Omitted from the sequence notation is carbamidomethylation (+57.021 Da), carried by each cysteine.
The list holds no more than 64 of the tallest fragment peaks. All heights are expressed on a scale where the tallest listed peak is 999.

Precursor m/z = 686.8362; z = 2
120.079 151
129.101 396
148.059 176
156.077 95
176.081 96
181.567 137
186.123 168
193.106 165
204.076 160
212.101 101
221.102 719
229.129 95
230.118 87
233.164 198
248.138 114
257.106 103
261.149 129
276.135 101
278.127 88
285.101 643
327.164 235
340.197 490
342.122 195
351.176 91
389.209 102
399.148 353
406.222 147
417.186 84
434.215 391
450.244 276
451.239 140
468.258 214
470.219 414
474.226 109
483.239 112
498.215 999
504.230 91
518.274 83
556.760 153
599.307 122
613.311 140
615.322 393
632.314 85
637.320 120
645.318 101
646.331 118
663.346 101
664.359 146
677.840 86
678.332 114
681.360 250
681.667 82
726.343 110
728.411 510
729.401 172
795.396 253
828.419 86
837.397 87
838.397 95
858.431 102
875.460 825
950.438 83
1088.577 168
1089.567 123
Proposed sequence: M[+15.9949]HGGVPGGKQFIE - 98%
PTMs: oxidation on M1
Formula: C60H93N17O18S
Precursor mass error: -1.9 ppm
Matched intensity: 59%
Backbone bonds with an ion: 9 of 12
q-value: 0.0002
Precursor neutral mass: 1371.658 Da
Fragment assignments: 148.06 [y1] | 261.15 [y2] | 664.36 [y5] | 875.46 [y8] | 1088.58 [y11] | 285.10 [b2] | 342.12 [b3] | 399.15 [b4] | 498.22 [b5] | 837.40 [b9] | 483.24 [b10++] | 556.76 [b11++] | 613.31 [b12++] | 858.43 [y8-NH3] | 221.10 [b2-CH4SO] | 278.13 [b3-CH4SO] | 434.22 [b5-CH4SO] | 474.23 [b10-H2O++] | 257.11 [a2] | 470.22 [a5] | 677.84 [precursor-H2O++] | 678.33 [precursor-NH3++] | 212.10 [int. PGG] | 340.20 [int. PGGK] | 351.18 [int. HGGV] | 468.26 [int. PGGKQ] | 615.32 [int. PGGKQF] | 120.08 [immonium F]

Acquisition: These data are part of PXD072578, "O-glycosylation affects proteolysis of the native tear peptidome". Taxon: Homo sapiens. Tear proteins reduced (DTT) and alkylated (IAA), passed through 10 kDa filter; filtrate peptides desalted on Strata-X SPE; nanoLC on Ultimate3000 with Orbitrap Eclipse, HCD-product-dependent ETD/EThcD; Byonic search. Sample details: material: tear fluid; extract: endogenous peptides (10 kDa filtrate). These peptides were analyzed without prior protease digestion. The spectra come from Orbitrap Eclipse, and fragmentation was by HCD.